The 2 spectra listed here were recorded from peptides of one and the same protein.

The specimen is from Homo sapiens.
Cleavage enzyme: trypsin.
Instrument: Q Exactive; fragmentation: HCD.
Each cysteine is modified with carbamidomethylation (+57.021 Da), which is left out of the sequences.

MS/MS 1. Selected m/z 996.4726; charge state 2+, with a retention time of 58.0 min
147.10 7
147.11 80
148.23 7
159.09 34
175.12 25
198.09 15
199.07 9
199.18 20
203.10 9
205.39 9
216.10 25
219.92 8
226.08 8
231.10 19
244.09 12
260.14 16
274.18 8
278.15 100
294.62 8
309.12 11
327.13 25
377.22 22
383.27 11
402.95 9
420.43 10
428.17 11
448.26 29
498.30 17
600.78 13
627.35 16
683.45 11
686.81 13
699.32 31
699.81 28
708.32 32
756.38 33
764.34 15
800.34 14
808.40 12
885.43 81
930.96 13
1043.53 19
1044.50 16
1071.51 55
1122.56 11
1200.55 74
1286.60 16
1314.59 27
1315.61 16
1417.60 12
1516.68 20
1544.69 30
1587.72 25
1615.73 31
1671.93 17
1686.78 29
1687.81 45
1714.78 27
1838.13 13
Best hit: LIRDEEEWENTEAVMK, 0.99
Matched peaks:
147.10 7 ?
147.11 80 y1
148.23 7 ?
159.09 34 W immonium
175.12 25 ?
198.09 15 int(NT-H2O)
199.07 9 ?
199.18 20 a2
203.10 9 int(TE-CO)
205.39 9 ?
216.10 25 int(NT)
219.92 8 ?
226.08 8 int(EN-H2O)
231.10 19 int(TE)
244.09 12 int(EN)
260.14 16 y2-H2O
274.18 8 ?
278.15 100 y2
294.62 8 ?
309.12 11 ?
327.13 25 ?
377.22 22 y3
383.27 11 b3
402.95 9 ?
420.43 10 ?
428.17 11 ?
448.26 29 y4
498.30 17 b4
600.78 13 b9²⁺
627.35 16 b5
683.45 11 ?
686.81 13 ?
699.32 31 b11-H2O²⁺
699.81 28 b11-NH3²⁺
708.32 32 b11²⁺
756.38 33 b6
764.34 15 b12-NH3²⁺
800.34 14 ?
808.40 12 ?
885.43 81 b7
930.96 13 ?
1043.53 19 ?
1044.50 16 ?
1071.51 55 b8
1122.56 11 ?
1200.55 74 b9
1286.60 16 a10
1314.59 27 b10
1315.61 16 ?
1417.60 12 ?
1516.68 20 a12
1544.69 30 b12
1587.72 25 a13
1615.73 31 b13
1671.93 17 ?
1686.78 29 ?
1687.81 45 ?
1714.78 27 b14
1838.13 13 ?

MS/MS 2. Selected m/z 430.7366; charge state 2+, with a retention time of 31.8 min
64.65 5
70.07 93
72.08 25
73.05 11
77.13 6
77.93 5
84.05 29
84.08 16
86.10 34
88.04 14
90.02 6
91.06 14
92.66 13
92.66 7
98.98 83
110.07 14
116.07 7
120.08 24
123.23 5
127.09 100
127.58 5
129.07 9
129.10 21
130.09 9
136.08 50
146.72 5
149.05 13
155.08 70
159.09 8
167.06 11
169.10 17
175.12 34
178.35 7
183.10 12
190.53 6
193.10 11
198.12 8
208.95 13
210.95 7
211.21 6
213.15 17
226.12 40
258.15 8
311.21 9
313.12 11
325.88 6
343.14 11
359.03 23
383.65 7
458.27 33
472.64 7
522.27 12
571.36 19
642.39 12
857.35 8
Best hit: GPALSIM(ox)R, 0.90
Matched peaks:
64.65 5 ?
70.07 93 P immonium
72.08 25 ?
73.05 11 ?
77.13 6 ?
77.93 5 ?
84.05 29 ?
84.08 16 ?
86.10 34 L/I immonium
88.04 14 ?
90.02 6 ?
91.06 14 ?
92.66 13 ?
92.66 7 ?
98.98 83 ?
110.07 14 ?
116.07 7 ?
120.08 24 ?
123.23 5 ?
127.09 100 a2
127.58 5 ?
129.07 9 ?
129.10 21 ?
130.09 9 ?
136.08 50 ?
146.72 5 ?
149.05 13 ?
155.08 70 b2
159.09 8 ?
167.06 11 ?
169.10 17 ?
175.12 34 y1
178.35 7 ?
183.10 12 ?
190.53 6 ?
193.10 11 ?
198.12 8 a3
208.95 13 ?
210.95 7 ?
211.21 6 ?
213.15 17 ?
226.12 40 b3
258.15 8 y2-CH4SO
311.21 9 ?
313.12 11 ?
325.88 6 ?
343.14 11 ?
359.03 23 ?
383.65 7 ?
458.27 33 y4-CH4SO
472.64 7 ?
522.27 12 y4
571.36 19 y5-CH4SO
642.39 12 y6-CH4SO
857.35 8 ?

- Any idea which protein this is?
  Paraneoplastic antigen-like protein 5 (PNMA5, Q96PV4).

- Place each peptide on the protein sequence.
  GPALSIMR (206-213), LIRDEEEWENTEAVMK (324-339).

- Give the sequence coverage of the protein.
  24 of the 448 residues, or 5%.